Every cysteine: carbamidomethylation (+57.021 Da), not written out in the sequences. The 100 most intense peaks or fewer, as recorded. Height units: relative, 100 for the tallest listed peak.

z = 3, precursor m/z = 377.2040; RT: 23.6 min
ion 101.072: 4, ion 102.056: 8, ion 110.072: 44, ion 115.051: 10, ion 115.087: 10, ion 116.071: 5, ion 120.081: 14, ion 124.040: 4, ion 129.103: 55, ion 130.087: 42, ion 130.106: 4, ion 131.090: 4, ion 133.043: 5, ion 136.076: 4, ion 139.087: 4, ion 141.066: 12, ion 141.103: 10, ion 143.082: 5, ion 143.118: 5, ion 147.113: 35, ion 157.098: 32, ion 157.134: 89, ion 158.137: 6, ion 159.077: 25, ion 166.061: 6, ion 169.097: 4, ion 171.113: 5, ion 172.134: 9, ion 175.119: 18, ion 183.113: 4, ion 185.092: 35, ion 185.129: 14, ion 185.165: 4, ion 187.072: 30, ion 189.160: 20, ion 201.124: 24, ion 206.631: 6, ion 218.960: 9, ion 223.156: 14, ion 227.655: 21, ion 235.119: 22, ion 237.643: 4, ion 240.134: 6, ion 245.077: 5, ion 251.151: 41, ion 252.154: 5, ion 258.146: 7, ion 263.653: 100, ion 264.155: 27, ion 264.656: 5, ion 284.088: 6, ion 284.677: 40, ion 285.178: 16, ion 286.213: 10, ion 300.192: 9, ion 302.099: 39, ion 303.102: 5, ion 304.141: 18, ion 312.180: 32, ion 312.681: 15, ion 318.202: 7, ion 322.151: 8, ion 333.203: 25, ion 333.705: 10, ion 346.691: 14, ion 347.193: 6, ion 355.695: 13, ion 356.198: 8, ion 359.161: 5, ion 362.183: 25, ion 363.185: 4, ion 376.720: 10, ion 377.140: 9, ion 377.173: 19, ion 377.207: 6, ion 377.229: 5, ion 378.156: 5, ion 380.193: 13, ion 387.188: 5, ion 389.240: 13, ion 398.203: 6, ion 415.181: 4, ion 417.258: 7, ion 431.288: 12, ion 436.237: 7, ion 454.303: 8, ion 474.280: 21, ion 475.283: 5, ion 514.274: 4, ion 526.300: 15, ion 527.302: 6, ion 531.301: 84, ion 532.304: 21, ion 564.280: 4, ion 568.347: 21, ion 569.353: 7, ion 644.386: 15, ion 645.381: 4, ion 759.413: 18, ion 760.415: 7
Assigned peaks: y1 = 175.12, y2 = 417.26, y3 = 474.28, y3^2 = 237.64, y4 = 531.30, y5 = 644.39, y6 = 759.41, b2 = 185.13, y4-NH3 = 514.27, a2 = 157.13, parent^3 = 377.21, imm E = 102.06, a2 13C = 158.14, y3 13C = 475.28, y4 13C = 532.30, y6 13C = 760.42
ID: ALGEDIGGK(+114.04)R
How sure: almost certain, 99%
Intensity explained: 21%
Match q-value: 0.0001
Organism: Homo sapiens
Observed mass: 1128.590 Da

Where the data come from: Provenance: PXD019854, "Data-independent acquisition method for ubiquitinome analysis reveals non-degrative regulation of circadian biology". Source species: Homo sapiens. Experimental condition: strain: U2OS; material: cells; treatment: MG132 (proteasome inhibitor); dose: 10 µM; time: 4 h; medium: DMEM with 10% fetal bovine serum; extract: diGly (K-ε-GG) antibody enrichment; fraction: pool P1. Digest: trypsin. For these measurements the instrument was Q Exactive and fragmentation was done by HCD.